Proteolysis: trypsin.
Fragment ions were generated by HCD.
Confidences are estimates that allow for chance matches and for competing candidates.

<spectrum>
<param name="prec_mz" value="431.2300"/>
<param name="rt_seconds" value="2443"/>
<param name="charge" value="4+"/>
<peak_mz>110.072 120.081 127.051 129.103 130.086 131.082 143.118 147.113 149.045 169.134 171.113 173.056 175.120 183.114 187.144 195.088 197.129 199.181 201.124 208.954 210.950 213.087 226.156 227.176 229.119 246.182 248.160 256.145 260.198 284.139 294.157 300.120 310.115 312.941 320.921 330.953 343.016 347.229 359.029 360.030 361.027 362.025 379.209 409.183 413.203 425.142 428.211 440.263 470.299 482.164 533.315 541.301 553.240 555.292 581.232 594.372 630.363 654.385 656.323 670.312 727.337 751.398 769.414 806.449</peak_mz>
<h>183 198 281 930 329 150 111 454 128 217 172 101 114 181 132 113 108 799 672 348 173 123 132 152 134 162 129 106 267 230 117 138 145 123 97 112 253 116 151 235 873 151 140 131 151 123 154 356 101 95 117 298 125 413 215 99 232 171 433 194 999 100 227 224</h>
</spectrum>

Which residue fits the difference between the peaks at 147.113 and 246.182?
Between the peaks lies a gap of 99.069, matching valine (V), for which the residue mass is 99.068.

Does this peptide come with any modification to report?
Modified: yes (deamidation on N6).

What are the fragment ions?
147.113,y1
246.182,y2
440.263,y4
555.292,y5
670.312,y6
727.337,y7
229.119,b2
541.301,b5
656.323,b6
769.414,b7
129.103,y1-H2O
130.086,y1-NH3
751.398,b7-H2O
201.124,a2
294.157,GHV internal
300.120,PSN[Deamidated] internal
310.115,DGH internal
409.183,DGHV internal
413.203,PSN[Deamidated]L internal
425.142,DDGH internal
110.072,imm H

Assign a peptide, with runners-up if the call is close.
DIKPSN[Deamidated]LLLGDDGHVK 90%

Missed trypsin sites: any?
None present.

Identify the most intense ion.
That peak, m/z 727.337, is y7: the last 7 residues (GDDGHVK), charge 1+.

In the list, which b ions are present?
b2, b5, b6 and b7.

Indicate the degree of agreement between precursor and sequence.
The calculated m/z is 431.2322, so the error is -5.0 ppm.